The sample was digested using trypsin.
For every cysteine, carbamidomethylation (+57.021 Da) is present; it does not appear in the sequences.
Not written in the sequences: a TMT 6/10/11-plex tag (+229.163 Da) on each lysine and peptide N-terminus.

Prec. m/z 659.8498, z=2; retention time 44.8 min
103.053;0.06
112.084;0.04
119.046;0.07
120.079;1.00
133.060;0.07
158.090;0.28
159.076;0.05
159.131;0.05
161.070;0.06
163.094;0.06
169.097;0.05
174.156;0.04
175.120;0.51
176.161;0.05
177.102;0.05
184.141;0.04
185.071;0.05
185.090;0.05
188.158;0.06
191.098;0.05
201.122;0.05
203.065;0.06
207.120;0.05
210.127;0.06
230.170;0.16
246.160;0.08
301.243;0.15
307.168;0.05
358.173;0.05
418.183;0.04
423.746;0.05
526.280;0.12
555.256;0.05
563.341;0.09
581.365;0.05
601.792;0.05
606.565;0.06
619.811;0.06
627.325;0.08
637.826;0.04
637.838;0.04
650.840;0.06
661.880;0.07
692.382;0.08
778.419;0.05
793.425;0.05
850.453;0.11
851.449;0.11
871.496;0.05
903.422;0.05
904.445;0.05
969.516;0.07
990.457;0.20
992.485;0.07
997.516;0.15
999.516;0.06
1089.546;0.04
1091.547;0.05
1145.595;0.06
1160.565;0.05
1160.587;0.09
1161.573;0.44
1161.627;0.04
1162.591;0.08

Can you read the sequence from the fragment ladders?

Taking the precursor at m/z 659.8498 with its charge of 2+, we get a neutral mass of 1317.685 Da.

y series, read from the C-terminus, starting from water plus a proton (19.018):
y1 175.120: +156.102 = R
y(n) 526.280: +351.160 = a gap, not read here
y(n) 627.325: +101.045 = T
y(n) 903.422: +276.097 = a gap (could be E + F, or E + M(+15.99), in either order)
y(n) 990.457: +87.035 = S
Delta mass, final y ion to intact peptide (MH+): 328.24 = V with the terminal +229.16

b series, read from the N-terminus, beginning at a proton (1.007):
b(n) 563.341: +562.334 = a gap, not read here
b(n) 692.382: +129.041 = E
b(n) 793.425: +101.043 = T
b(n) 850.453: +57.028 = G
b(n) 997.516: +147.063 = F
From: last b ion; to: whole peptide (MH+ - H2O); difference: 303.17 = a gap (could be F + R, in either order)

Between the cleavages of b 563.341 and y 903.422, by the precursor mass: 147.06 = F
Between the cleavages of b 997.516 and y 175.120, by the precursor mass: 147.06 = F

Peptide match VSFETGFFR; calc. mass 1317.692 Da.

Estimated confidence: almost certain
Ions assigned: y1 +R at 175.120, y4 +GFF at 526.280, y5 +T at 627.325, y7 +FE at 903.422, y8 +S at 990.457, b3 +VSF at 563.341, b4 +E at 692.382, b5 +T at 793.425, b6 +G at 850.453, b7 +F at 997.516, y1-NH3 at 158.090, a1 at 301.243, prec-H2O++ at 650.840, internal TG at 159.076, imm. F at 120.079, intact tag at 230.170, b6 iso1 at 851.449